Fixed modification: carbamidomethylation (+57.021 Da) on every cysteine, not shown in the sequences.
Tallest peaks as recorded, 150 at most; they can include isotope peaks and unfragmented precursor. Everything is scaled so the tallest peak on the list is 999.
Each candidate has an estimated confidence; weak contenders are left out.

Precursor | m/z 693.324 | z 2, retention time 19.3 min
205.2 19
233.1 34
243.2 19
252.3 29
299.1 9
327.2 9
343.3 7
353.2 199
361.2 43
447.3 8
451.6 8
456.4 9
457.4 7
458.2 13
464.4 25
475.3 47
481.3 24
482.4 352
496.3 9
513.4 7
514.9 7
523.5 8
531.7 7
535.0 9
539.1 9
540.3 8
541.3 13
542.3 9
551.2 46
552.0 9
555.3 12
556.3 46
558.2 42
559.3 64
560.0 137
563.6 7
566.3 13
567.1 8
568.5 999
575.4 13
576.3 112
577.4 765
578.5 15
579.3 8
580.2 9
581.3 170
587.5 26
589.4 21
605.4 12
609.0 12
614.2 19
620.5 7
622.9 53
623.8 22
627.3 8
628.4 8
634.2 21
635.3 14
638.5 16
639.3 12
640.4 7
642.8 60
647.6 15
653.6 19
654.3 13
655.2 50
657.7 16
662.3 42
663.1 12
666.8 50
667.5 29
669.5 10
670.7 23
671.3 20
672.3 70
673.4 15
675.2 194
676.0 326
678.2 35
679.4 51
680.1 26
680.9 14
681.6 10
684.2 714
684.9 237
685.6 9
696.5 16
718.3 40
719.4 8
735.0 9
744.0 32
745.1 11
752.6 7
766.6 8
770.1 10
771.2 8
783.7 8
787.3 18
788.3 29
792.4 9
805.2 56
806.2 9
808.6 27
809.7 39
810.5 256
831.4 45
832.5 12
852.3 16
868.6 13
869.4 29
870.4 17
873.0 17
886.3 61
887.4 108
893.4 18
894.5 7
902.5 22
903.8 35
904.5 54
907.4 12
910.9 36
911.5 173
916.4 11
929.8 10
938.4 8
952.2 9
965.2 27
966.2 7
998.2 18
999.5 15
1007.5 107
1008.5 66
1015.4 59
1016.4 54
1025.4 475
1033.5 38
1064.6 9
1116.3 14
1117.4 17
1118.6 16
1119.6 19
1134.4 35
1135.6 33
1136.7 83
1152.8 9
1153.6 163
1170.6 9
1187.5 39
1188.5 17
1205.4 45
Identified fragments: 568.5 is y10-H2O++, 577.4 is y10++, 684.2 is parent-H2O++, 1025.4 is y9, 482.4 is y4, 810.5 is y7, 353.2 is y3, 911.5 is y8, 581.3 is y5, 1153.6 is y10, 576.3 is b5, 887.4 is b8-NH3, 1007.5 is y9-H2O, 672.3 is b6-H2O, 559.3 is b5-NH3, 886.3 is b8-H2O, 642.8 is y11++, 1015.4 is b9-H2O, 904.5 is b8, 679.4 is y6-NH3, 475.3 is b4, 361.2 is b3, 662.3 is a6, 558.2 is b5-H2O, 1187.5 is b11-H2O, 1033.5 is b9, 1134.4 is b10, 233.1 is b2, 252.3 is y2, 788.3 is b7-NH3, 464.4 is y4-H2O
Best candidate: TMQNTNDVETAR(+6)
Conf.: 0.99
Modified residues: a heavy SILAC label on R12; Elemental formula: C47[13C]6H90N18O23S; Intensity explained: 64%; Bonds covered: 9 of 11; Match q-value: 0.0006; From protein: Catenin beta-1 (Ctnnb1, Q02248); Protein's organism: Mus musculus; Residues whose order the peaks leave open: N6-D7, A11-R12

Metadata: Source organism: Mus musculus. The sample: strain: TtT/GF; material: cultured cells; silac mix: vehicle (light) and SB431542 TGFβ receptor I inhibitor (heavy); fraction: fraction 3. Enzyme: trypsin. The peptides were measured on LTQ Orbitrap. The fragment scans are low resolution (about ±0.5 m/z).